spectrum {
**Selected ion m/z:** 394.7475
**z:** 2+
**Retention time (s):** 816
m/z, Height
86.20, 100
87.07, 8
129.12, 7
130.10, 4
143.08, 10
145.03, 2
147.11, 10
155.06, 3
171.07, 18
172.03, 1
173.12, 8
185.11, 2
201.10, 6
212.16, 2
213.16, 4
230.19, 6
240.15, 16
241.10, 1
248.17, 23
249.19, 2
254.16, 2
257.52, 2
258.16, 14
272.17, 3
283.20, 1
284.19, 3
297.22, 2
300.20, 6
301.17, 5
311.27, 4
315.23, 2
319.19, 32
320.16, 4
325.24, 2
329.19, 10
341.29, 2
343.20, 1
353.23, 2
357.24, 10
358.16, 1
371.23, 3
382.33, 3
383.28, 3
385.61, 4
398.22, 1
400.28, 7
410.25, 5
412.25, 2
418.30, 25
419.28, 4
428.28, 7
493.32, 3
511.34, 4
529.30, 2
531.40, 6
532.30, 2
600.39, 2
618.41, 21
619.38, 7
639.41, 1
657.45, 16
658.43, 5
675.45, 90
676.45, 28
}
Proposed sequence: IGSIVATK (high)
PTMs: none | Chemical formula: C35H65N9O11 | Mass error: +0.1 ppm | Organism: Ruminiclostridium cellulolyticum | Stretches of unproven order: none
Peak assignments:
y1-H2O: 129.12
a2: 143.08
y1: 147.11
b2: 171.07
b3-H2O: 240.15
y2: 248.17
b3: 258.16
y3: 319.19
y7-H2O^2+: 329.19
b4-H2O: 353.23
b4: 371.23
y4-H2O: 400.28
y4: 418.30
y4 isotope: 419.28
y5: 531.40
y5 isotope: 532.30
y6: 618.41
y6 isotope: 619.38
y7-H2O: 657.45
y7: 675.45
y7 isotope: 676.45

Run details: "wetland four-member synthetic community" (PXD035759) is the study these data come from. Sample details: organism: Ruminiclostridium cellulolyticum + Desulfovibrio vulgaris + Methanospirillum hungatei + Methanosaeta concilii; strain: H10 + Hildenborough + JF-1 + GP6; material: cells (quad-culture cell pellet); medium: modified VM medium with 10 g/L cellulose. Peptides were generated by digestion with trypsin. MS2 spectra: HCD, acquired on LTQ Orbitrap Elite. Fragments were measured at unit resolution, so match them within 0.5 m/z.